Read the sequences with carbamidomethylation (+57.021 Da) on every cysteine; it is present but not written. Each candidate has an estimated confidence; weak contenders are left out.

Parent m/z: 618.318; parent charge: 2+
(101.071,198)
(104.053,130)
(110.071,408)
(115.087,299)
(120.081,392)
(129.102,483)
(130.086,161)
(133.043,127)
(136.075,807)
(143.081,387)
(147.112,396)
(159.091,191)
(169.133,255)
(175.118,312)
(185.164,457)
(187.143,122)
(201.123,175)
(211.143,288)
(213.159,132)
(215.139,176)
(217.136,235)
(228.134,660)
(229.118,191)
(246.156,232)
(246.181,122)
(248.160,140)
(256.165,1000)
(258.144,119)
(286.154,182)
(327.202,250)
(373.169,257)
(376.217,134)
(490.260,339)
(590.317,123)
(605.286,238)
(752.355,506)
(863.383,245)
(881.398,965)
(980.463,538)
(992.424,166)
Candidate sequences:
  AALVEFDNQTK (confidence 99%)
Modifications: none; Molecular formula: C54H86N14O19; Theoretical neutral mass: 1234.6194 Da; Explained intensity: 59%; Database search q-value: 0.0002; Source protein: SLIT-ROBO Rho GTPase-activating protein 1-like (LOC116297767, A0A6P8IB07); Stretches of unproven order: none
Fragment assignments: 101.071 -> immonium Q, 115.087 -> a2, 120.081 -> immonium F, 129.102 -> y1-H2O, 130.086 -> y1-NH3, 143.081 -> b2, 147.112 -> y1, 185.164 -> int. LV-CO, 201.123 -> int. VE-CO, 213.159 -> int. LV, 229.118 -> int. VE, 248.160 -> y2, 256.165 -> b3, 376.217 -> y3, 490.260 -> y4, 605.286 -> y5, 752.355 -> y6, 863.383 -> y7-H2O, 881.398 -> y7, 980.463 -> y8

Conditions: The origin of the sample is Actinia fragacea. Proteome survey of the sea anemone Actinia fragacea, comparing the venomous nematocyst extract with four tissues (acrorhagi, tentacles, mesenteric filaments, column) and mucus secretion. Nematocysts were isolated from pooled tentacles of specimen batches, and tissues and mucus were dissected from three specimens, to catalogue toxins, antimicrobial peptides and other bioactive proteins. Sample conditions: material: nematocysts; extract: SDT buffer protein extract, trypsin digest. Proteins were subjected to digestion with trypsin. Acquisition instrument: Q Exactive HF.